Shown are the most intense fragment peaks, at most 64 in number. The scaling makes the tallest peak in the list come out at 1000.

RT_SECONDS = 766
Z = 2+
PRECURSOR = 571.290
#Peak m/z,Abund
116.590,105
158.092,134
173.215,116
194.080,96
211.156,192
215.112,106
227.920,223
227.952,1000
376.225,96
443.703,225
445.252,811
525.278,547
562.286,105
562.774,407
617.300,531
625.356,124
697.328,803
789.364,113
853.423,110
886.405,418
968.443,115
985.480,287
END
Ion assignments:
445.25,y5+
617.30,y7+
789.36,y9+
886.41,y10+
443.70,y10++
985.48,y11+
525.28,b5+
697.33,b7+
853.42,b9+
158.09,y1-NH3+
215.11,y2-NH3+
968.44,y11-NH3+
562.29,p-H2O++
562.77,p-NH3++
Match: RVPGDGDVGGGR
Chance of being right: 99%
Mods: none
Molecular formula: C45H76N18O17
Calculated mass: 1140.5636 Da
Protein: Ubiquitin-like modifier-activating enzyme 5 (Uba5, G5BKR3)
Residues: 26-37
Observed mass: 1140.565 Da
Residues the ladder does not order: G4-D5, G6-D7, V8-G9, G10-R12

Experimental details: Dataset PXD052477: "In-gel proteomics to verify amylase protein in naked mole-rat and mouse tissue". The study covers Mus musculus and Heterocephalus glaber. The study asks how naked mole-rat hearts handle glycogen under anoxia and whether amylase protein is present in naked mole-rat and mouse organs. Heart, liver and brain homogenates from both species were separated by SDS-PAGE, and bands in the expected amylase size ranges were excised and analysed by proteomics to verify amylase. Recorded for this sample: extract: in-gel tryptic digest. Proteolysis was carried out with trypsin. For these measurements the instrument was Orbitrap Exploris 480 and fragmentation was done by HCD.